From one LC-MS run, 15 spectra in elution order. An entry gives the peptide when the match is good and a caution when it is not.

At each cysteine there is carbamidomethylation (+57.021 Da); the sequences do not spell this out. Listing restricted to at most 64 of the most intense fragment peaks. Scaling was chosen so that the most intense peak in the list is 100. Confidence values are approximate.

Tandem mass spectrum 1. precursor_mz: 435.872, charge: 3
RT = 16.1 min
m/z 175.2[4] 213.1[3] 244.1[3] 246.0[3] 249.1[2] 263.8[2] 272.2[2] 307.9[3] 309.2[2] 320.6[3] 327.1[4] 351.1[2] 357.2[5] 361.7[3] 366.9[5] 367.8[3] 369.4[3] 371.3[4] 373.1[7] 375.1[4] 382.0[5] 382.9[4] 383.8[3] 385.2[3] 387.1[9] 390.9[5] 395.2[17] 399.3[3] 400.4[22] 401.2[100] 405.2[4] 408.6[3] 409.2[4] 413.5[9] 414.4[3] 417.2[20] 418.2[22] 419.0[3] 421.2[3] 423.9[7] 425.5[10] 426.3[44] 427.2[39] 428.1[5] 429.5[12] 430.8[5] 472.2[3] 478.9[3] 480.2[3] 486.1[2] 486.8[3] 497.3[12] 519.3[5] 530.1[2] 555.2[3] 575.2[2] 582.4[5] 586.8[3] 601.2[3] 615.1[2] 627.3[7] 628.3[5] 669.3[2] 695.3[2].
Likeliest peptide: no reliable match

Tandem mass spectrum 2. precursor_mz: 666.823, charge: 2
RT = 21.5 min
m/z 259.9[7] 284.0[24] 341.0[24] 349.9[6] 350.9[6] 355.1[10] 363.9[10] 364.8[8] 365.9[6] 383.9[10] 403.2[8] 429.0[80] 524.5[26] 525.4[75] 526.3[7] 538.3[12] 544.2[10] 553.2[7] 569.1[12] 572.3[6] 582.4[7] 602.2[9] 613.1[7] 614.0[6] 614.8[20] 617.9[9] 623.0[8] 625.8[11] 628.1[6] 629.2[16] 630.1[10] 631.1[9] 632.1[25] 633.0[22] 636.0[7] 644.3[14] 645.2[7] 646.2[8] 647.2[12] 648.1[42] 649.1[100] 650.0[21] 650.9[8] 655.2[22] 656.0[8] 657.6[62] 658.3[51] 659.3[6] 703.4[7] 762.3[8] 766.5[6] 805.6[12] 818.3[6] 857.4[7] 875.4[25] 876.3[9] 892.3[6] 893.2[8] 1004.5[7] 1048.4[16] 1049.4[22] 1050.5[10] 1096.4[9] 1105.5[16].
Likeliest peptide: INTEGDASAAAGQK [0.85]; or something unlisted [0.15]
Ion assignments:
parent-H2O^2	657.6
y7	632.1
y10	875.4
y12	1105.5
y10+i	876.3
a6	602.2
y4	403.2
y11	1004.5
y12^2	553.2
y8	703.4
y10-H2O	857.4
b6-NH3	613.1
y9	818.3

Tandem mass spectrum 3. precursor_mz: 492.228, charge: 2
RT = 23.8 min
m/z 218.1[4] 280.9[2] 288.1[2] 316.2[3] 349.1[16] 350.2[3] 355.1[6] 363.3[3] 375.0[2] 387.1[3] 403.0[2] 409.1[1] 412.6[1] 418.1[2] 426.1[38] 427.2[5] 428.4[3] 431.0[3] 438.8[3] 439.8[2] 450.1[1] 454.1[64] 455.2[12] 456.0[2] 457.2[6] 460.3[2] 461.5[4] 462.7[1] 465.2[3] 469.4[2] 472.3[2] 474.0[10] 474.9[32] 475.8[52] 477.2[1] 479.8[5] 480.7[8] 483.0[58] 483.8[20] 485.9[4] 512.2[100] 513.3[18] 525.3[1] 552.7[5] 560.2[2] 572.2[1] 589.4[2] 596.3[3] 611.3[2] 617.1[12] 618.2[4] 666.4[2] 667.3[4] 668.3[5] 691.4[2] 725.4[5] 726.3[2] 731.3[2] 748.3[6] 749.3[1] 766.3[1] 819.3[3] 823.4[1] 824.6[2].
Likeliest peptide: EENVYMAK [0.95]
Ion assignments:
y4	512.2
b4-H2O	454.1
parent-H2O^2	483.0
y4+i	513.3
y3	349.1
b5-H2O	617.1
b3-H2O	355.1
b6-H2O	748.3
y6	725.4
y2	218.1
b7-H2O	819.3
y3+i	350.2
y5	611.3
y6+i	726.3

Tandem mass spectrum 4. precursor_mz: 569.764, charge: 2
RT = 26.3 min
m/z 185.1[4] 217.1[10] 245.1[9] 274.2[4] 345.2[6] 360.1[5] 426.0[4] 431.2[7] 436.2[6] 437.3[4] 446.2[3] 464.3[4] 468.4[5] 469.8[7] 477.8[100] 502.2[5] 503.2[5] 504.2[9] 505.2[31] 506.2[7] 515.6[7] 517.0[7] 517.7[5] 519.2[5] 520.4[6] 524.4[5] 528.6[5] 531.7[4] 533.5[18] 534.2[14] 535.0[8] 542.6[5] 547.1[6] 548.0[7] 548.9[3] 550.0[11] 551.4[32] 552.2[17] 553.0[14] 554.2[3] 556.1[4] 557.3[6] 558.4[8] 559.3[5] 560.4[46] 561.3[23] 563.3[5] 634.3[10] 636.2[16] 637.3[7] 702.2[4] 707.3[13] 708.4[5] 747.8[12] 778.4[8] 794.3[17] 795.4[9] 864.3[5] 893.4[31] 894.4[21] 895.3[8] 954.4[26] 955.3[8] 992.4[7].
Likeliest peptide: AICCTSDLAK [0.95]
Ion assignments:
y8^2	477.8
parent-H2O^2	560.4
b4	505.2
a8	893.4
y8	954.4
y7	794.3
y6	634.3
y7+i	795.4
y8+i	955.3
b4+i	506.2
b9	992.4
b3	345.2
b2	185.1
y4	446.2

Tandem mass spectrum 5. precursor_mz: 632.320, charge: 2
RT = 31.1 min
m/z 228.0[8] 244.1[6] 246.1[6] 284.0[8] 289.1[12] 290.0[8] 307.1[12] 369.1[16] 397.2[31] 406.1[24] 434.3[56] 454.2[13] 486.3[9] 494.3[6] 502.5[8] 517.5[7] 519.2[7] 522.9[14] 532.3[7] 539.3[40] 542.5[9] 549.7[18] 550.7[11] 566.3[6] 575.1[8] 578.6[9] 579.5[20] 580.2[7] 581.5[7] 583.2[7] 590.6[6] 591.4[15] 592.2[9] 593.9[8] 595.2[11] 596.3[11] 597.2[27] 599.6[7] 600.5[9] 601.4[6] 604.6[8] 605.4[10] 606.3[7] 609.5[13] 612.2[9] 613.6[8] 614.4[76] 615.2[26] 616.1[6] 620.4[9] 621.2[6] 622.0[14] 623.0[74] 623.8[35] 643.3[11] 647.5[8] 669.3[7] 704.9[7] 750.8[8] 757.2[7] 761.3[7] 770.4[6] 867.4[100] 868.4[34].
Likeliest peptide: ADPLPPPAGSDAR [0.90]
Ion assignments:
y9	867.4
parent-H2O^2	623.0
y9^2	434.3
y11^2	539.3
y9+i	868.4
b4	397.2
a4	369.1
b6	591.4
b3	284.0
y2-H2O	228.0
y8	770.4
y2	246.1
b5	494.3

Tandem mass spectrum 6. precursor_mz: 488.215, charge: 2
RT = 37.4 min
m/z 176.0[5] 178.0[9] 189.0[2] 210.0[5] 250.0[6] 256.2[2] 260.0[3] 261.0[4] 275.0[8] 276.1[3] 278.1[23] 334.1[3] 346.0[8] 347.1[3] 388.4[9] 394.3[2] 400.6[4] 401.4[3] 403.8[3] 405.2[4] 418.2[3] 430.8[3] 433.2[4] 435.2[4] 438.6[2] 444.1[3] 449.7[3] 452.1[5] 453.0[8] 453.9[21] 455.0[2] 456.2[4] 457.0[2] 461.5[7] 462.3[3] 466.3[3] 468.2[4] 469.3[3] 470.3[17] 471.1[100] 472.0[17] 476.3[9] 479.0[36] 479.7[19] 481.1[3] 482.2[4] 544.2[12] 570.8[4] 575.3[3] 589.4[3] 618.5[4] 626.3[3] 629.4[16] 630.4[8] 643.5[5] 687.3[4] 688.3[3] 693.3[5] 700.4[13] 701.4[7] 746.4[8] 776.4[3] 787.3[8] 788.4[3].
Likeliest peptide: not identified

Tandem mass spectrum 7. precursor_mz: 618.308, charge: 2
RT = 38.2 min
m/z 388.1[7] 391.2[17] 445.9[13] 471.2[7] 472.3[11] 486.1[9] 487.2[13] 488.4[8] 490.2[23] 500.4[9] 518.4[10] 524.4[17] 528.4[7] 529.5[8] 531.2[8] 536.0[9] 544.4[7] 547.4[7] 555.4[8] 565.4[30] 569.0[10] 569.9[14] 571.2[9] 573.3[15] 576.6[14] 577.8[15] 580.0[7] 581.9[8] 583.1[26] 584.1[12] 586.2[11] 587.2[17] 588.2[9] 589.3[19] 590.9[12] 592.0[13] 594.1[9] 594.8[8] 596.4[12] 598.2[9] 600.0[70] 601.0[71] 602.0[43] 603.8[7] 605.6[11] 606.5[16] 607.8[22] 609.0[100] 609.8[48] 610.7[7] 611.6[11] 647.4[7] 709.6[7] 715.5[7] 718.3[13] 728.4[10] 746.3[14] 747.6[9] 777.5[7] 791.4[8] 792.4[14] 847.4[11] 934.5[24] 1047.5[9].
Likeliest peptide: TSLSEEVVESR [0.98]
Ion assignments:
parent-H2O^2	609.0
y8	934.5
y4	490.2
y5	589.3
y3	391.2
y9^2	524.4
b7	746.3
y6	718.3
y7	847.4
b7-H2O	728.4
y9	1047.5
b6	647.4

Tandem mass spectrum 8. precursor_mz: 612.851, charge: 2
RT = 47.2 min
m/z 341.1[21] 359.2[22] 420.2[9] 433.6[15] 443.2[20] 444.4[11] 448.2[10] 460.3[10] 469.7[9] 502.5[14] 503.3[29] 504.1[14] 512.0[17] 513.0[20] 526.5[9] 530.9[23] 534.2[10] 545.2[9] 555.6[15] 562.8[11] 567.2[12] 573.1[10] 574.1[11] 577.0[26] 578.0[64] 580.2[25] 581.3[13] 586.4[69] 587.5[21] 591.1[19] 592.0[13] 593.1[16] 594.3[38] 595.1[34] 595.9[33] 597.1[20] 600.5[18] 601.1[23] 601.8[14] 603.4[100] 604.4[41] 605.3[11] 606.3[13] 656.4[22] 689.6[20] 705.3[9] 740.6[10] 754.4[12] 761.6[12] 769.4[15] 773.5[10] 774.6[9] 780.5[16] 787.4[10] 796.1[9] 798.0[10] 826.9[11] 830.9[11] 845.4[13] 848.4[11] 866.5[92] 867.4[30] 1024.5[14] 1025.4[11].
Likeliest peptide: SLSAPSPILPSR [0.60]; or something unlisted [0.40]
Ion assignments:
parent-H2O^2	603.4
y8	866.5
y8+i	867.4
y3 or b4	359.2
b4-H2O or y3-H2O	341.1
y10^2	513.0
y7	769.4
y10	1024.5
b9-H2O or y8-H2O	848.4
y10+i	1025.4

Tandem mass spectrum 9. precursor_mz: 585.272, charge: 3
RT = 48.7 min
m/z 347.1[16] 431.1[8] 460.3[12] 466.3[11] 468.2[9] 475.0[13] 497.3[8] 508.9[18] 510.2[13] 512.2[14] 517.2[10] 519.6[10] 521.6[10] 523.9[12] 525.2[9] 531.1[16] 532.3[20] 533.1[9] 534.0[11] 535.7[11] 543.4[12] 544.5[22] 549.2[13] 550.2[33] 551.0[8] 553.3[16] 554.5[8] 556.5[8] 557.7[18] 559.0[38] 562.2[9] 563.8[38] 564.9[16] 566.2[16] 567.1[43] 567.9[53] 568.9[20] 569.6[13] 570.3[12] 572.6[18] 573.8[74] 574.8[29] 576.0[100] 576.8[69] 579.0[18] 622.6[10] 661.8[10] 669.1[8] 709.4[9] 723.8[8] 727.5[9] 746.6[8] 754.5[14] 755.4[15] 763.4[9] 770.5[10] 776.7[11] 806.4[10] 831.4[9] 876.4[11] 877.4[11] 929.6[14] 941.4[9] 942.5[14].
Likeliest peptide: unassigned

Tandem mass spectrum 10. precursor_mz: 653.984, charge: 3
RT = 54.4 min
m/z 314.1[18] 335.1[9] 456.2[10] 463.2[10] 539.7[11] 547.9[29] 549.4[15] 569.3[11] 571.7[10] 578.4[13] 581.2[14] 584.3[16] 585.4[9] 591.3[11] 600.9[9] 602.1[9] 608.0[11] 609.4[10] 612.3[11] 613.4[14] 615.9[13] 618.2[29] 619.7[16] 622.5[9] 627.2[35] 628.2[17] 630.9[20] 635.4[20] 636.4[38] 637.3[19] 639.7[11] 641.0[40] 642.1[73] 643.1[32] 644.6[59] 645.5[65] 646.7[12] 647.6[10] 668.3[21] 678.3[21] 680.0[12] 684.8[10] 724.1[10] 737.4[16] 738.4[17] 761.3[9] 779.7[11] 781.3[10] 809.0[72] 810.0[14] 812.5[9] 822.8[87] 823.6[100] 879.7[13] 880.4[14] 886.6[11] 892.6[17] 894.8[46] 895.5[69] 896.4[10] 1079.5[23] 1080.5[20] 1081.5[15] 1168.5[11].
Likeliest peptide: unknown

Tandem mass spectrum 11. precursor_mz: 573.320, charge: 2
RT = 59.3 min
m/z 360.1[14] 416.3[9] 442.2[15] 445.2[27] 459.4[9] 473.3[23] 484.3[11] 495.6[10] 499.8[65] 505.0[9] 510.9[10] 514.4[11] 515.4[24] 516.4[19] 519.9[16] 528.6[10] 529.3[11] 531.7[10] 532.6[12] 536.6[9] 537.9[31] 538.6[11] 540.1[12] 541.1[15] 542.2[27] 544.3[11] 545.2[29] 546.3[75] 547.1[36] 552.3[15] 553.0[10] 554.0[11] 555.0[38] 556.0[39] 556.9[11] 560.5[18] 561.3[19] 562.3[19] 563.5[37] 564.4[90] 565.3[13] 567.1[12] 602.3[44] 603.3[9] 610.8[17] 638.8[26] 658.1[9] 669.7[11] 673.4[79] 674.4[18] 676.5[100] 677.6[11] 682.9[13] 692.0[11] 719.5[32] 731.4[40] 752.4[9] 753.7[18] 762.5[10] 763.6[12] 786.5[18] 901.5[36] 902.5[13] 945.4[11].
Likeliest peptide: FPDIASVQLR [0.98]
Ion assignments:
parent-H2O^2	564.4
y6	673.4
y9^2	499.8
y5	602.3
y8	901.5
a4	445.2
y4	515.4
b4	473.3
y7	786.5
y6+i	674.4
b3	360.1
y8+i	902.5
b5	544.3
y5+i	603.3
y3	416.3

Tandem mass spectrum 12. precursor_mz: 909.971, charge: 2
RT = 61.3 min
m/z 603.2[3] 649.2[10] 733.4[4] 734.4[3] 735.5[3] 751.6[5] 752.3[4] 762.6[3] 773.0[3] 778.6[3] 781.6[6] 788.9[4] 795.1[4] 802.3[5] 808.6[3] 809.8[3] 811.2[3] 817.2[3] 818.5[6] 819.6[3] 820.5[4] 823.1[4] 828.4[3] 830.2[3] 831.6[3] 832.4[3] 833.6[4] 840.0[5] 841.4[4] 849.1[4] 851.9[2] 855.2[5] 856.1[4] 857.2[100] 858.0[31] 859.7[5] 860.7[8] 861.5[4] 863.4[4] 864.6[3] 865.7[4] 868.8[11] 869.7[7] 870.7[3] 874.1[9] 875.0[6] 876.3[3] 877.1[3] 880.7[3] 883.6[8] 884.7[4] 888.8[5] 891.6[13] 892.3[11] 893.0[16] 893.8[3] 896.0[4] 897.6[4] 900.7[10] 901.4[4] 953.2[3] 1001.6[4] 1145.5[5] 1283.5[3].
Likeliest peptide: none found

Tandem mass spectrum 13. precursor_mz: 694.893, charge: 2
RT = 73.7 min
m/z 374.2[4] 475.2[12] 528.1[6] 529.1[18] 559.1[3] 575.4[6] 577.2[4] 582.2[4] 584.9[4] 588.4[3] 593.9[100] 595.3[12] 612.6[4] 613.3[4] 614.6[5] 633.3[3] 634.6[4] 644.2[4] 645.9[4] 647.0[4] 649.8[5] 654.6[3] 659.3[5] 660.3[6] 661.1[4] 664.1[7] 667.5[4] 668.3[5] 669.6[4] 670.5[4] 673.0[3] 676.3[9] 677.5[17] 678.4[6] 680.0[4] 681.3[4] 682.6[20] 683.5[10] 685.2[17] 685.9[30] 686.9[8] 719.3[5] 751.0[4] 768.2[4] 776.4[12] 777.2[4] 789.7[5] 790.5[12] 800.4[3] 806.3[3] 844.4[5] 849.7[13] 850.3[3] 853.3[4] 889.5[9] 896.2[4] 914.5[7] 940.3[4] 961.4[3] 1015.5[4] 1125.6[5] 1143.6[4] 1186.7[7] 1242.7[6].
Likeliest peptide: TTPSLLGMLTQVK [0.99]
Ion assignments:
y11^2	593.9
parent-H2O^2	685.9
b6-H2O	595.3
y4	475.2
y7	776.4
y8	889.5
y11	1186.7
b9	914.5
b12	1242.7
b11-H2O	1125.6
y6	719.3
b6	613.3
b10	1015.5
b11	1143.6
b7	670.5
y7+i	777.2
y3	374.2
y5	588.4

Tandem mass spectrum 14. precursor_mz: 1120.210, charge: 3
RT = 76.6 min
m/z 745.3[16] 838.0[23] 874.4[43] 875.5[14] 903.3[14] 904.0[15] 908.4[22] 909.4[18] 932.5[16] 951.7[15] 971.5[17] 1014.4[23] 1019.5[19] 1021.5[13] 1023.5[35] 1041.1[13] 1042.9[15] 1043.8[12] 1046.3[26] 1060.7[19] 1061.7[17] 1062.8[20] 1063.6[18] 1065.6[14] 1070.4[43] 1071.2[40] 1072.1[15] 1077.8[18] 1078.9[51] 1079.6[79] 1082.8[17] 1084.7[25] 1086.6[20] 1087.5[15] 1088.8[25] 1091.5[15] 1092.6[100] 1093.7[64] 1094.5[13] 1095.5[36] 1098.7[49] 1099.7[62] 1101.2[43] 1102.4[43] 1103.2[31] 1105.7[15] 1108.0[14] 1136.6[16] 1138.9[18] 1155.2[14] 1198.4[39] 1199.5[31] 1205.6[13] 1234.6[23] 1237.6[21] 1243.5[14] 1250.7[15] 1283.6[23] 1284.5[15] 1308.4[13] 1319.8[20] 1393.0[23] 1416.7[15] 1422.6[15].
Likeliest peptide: IAVQDPSYPAYVDSSVIMGQTDLYQQDVQK [0.90]
Ion assignments:
b8	874.4
y7	908.4
y10	1237.6
y19^2	1077.8
b9	971.5
y9	1136.6
y6	745.3
y25^2	1416.7
y12	1422.6
y22^2	1243.5
b8+i	875.5
b11	1205.6
y8	1021.5

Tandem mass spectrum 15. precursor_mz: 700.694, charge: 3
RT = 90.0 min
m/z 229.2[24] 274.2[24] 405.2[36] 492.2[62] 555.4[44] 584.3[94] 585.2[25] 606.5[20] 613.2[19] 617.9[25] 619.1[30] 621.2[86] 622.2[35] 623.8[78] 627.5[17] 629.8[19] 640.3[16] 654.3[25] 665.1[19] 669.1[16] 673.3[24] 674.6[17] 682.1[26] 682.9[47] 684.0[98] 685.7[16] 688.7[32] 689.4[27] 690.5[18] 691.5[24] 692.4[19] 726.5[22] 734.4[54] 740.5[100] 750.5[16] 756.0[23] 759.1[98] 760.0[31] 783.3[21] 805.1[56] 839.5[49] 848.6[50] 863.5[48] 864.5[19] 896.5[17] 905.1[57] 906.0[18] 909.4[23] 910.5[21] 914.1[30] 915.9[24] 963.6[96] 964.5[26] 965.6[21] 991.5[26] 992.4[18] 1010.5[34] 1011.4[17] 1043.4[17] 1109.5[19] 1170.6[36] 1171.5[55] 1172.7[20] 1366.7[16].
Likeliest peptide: FNDDKDKQSALDVHNIIK [0.35]; or ELIAHGIAADESEAALKSM(ox)K [0.10]; or something unlisted [0.55]
Different peptides fit this precursor.
Ion assignments, taking the likeliest candidate:
b4	492.2
y14^2	805.1
b7	863.5
y10^2	555.4
b12^2	689.4
b8	991.5
y10	1109.5
b8+i	992.4
y12-H2O^2	674.6

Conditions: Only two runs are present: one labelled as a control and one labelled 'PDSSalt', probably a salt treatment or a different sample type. The enzyme used for digestion was trypsin. Fragmented using CID. Fragment m/z values are accurate only to about 0.5.